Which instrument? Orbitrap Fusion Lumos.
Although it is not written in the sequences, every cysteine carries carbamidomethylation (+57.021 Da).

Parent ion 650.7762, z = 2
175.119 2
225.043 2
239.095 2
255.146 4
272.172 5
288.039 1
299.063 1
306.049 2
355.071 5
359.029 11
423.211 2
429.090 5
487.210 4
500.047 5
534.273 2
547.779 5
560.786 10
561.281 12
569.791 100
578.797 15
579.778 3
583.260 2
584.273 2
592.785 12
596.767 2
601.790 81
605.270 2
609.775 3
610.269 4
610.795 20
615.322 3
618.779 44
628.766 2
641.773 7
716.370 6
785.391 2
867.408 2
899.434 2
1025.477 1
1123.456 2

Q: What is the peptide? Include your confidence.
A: {"RM[+15.9949]NS[+79.9663]TGGQTPR": "95%"}

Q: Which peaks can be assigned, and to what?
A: 175.119 [y1]; 272.172 [y2]; 615.322 [y6]; 716.370 [y7]; 255.146 [y2-NH3]; 785.391 [y8-H3PO4]; 899.434 [y9-H3PO4]; 487.210 [b4-H3PO4]; 601.790 [parent-H3PO4²⁺]; 618.779 [parent-CH4SO²⁺]; 641.773 [parent-H2O²⁺]; 429.090 [int M[+15.9949]NS[+79.9663]]